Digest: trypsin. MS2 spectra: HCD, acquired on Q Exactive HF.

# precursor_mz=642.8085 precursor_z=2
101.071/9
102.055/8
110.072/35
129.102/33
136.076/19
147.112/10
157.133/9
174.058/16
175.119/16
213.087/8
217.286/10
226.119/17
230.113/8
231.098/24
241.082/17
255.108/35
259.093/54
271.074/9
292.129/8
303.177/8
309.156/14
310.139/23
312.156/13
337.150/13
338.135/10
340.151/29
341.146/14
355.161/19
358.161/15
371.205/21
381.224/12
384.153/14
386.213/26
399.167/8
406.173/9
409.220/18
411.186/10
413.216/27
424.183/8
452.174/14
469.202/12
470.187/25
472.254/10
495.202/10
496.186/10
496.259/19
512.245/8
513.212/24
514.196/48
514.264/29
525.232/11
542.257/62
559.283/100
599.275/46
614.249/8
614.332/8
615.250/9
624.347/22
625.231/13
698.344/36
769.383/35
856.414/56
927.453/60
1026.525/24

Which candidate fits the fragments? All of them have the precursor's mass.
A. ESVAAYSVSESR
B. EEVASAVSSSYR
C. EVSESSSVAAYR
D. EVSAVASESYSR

Result: B, EEVASAVSSSYR. Tally of matched b and y ions: 1 for A, 10 for B, 2 for C and 2 for D.

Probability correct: 99%
Labelled peaks: 102.06 [a1+]; 136.08 [immonium Y]; 175.12 [y1+]; 230.11 [internal ASA]; 231.10 [a2+]; 241.08 [b2-H2O+]; 259.09 [b2+]; 338.14 [internal SSY]; 340.15 [b3-H2O+]; 358.16 [b3+]; 411.19 [b4-H2O+]; 512.25 [y4+]; 599.28 [y5+]; 698.34 [y6+]; 769.38 [y7+]; 856.41 [y8+]; 927.45 [y9+]; 1026.53 [y10+]